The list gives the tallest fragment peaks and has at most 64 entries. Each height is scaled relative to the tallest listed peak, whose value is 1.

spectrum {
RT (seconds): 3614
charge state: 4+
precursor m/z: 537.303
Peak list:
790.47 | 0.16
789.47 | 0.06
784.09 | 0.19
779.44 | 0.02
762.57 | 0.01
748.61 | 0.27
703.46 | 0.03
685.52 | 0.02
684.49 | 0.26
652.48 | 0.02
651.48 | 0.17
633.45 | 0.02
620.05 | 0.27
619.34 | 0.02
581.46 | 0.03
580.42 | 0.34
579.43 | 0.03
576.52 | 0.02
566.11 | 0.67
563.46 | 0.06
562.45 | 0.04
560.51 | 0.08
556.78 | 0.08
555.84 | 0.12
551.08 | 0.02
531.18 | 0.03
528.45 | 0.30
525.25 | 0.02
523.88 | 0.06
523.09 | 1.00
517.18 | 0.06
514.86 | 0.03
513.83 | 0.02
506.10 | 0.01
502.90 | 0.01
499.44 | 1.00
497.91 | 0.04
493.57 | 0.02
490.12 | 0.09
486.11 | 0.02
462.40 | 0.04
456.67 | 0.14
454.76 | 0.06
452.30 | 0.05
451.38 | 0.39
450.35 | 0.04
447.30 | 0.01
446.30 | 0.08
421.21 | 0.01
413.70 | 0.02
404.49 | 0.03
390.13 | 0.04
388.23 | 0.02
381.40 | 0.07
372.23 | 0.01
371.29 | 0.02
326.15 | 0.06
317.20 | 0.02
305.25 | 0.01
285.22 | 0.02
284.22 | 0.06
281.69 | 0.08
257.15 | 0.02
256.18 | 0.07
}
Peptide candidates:
1. (tmtpro)-DRPALHMIEQAEK(tmtpro) (confidence 99%)
Elemental formula: C81[13C]14H158N22[15N]4O27S
Theoretical neutral mass: 2145.1862 Da
Explained intensity: 69%
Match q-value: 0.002
Organism: Streptomyces venezuelae
Observed mass: 2145.183 Da
Marked peaks:
mz,ion
499.44,b10 3+
523.09,b11 3+
566.11,b12 3+
451.38,y1
580.42,y2
620.05,b8 2+
748.61,b10 2+
684.49,b9 2+
784.09,b11 2+
651.48,y3
456.67,b9 3+
452.30,y1 isotope
497.91,b6 2+
562.45,y2-H2O
581.46,y2 isotope
652.48,y3 isotope
633.45,y3-H2O

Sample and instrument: Sample source (organism): Streptomyces venezuelae. Recorded for this sample: strain: NRRL B-65442; material: mycelium from agar colonies; time: 5 days; mixed channels: wild type and mtrA deletion, each on MYM agar and R2YE agar; genome: NZ_CP018074.1. Protease for the digest: trypsin. Mass spectrometer: Orbitrap Eclipse. Fragmentation method: CID. The fragment scans are low resolution (about ±0.5 m/z).